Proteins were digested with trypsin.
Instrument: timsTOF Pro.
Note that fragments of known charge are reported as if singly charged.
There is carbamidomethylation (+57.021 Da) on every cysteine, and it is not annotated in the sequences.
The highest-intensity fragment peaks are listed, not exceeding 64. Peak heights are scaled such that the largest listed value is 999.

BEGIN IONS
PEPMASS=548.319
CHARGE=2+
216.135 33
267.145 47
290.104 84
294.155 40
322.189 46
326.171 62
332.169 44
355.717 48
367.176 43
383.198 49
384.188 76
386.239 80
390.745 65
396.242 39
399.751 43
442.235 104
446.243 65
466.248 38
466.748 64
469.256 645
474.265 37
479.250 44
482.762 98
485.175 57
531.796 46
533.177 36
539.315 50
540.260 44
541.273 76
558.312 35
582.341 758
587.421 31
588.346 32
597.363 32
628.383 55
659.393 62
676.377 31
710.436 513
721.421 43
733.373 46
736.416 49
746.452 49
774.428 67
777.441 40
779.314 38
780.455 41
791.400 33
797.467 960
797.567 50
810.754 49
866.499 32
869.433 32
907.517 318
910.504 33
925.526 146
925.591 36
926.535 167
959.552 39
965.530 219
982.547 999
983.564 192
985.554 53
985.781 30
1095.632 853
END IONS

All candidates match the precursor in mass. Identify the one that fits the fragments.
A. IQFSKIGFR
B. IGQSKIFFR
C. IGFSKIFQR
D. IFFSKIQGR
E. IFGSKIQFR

IGQSKIFFR, listed as B.

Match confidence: secure, 99%
Peak annotations:
m/z 216.135: internal SK
m/z 322.189: y2
m/z 355.717: y5++
m/z 469.256: y3
m/z 539.315: parent-H2O++
m/z 582.341: y4
m/z 710.436: y5
m/z 797.467: y6
m/z 907.517: y7-H2O
m/z 925.526: y7
m/z 926.535: y7 isotope
m/z 965.530: y8-NH3
m/z 982.547: y8
m/z 1095.632: parent